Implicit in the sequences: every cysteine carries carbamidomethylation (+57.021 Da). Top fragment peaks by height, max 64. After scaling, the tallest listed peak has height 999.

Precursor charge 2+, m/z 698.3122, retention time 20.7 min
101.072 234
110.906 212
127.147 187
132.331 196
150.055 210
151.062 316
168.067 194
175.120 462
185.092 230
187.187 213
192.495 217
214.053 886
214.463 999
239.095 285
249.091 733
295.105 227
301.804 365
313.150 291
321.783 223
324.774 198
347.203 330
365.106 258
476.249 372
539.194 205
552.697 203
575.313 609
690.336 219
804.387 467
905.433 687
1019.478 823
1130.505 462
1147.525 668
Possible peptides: {"TM[Oxidation]QNTNDVETAR": "firm, 99%"}
PTMs: oxidation on M2; Formula: C53H90N18O24S; Calculated monoisotopic mass: 1394.6096 Da; Precursor mass error: +0.2 ppm; Bonds covered: 9 of 11; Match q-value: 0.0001; Stretches of unproven order: T1-M2, T10-A11
Peak annotations: 175.120 = y1, 347.203 = y3, 476.249 = y4, 575.313 = y5, 690.336 = y6, 804.387 = y7, 905.433 = y8, 1019.478 = y9, 1147.525 = y10, 249.091 = b2, 1130.505 = y10-17, 185.092 = b2-64, 313.150 = b3-64, 101.072 = Q immonium

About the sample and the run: Organisms in this study: Bos taurus and Mus musculus. Experimental condition: material: retina serial section; section number: 6. Protease: trypsin. Instrument: Q Exactive HF (fragmentation by HCD).